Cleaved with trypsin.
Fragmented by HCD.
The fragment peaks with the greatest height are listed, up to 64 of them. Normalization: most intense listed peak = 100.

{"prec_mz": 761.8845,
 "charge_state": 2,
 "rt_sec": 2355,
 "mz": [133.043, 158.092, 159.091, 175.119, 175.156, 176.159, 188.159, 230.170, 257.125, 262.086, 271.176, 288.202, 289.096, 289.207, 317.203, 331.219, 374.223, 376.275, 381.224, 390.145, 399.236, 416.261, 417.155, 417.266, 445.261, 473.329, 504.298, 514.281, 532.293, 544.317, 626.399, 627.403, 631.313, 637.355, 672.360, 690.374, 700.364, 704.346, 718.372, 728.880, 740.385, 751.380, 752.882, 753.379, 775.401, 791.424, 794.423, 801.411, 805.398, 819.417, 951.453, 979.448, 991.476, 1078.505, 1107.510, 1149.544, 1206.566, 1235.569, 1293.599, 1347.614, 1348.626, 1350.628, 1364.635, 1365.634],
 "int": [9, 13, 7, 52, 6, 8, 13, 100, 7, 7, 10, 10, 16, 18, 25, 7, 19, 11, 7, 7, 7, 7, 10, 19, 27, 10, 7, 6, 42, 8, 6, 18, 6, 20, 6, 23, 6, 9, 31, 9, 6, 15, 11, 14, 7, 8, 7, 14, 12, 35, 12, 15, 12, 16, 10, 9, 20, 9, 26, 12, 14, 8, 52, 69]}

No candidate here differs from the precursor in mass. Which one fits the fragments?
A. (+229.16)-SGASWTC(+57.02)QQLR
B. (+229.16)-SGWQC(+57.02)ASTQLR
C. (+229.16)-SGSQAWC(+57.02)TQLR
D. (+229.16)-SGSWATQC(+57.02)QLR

The answer is A.

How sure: 0.99
Fragment annotation:
y1: 175.119
y2: 288.202
y3: 416.261
y4: 544.317
y5: 704.346
y6: 805.398
y7: 991.476
y8: 1078.505
y9: 1149.544
y10: 1206.566
b1: 317.203
b2: 374.223
b3: 445.261
b4: 532.293
b5: 718.372
b6: 819.417
b7: 979.448
b8: 1107.510
b9: 1235.569
y1-NH3: 158.092
y2-NH3: 271.176
y3-NH3: 399.236
b4-H2O: 514.281
b5-H2O: 700.364
b6-H2O: 801.411
a1: 289.207
a3: 417.266
a4: 504.298
a5: 690.374
a6: 791.424
a7: 951.453
precursor-H2O^2+: 752.882
internal QQ: 257.125
internal TC(+57.02): 262.086
internal C(+57.02)Q: 289.096
internal TC(+57.02)Q: 390.145
internal C(+57.02)QQ: 417.155
imm. C(cam): 133.043
imm. W: 159.091
tag ion: 230.170
precursor-H2O^2+ isotope: 753.379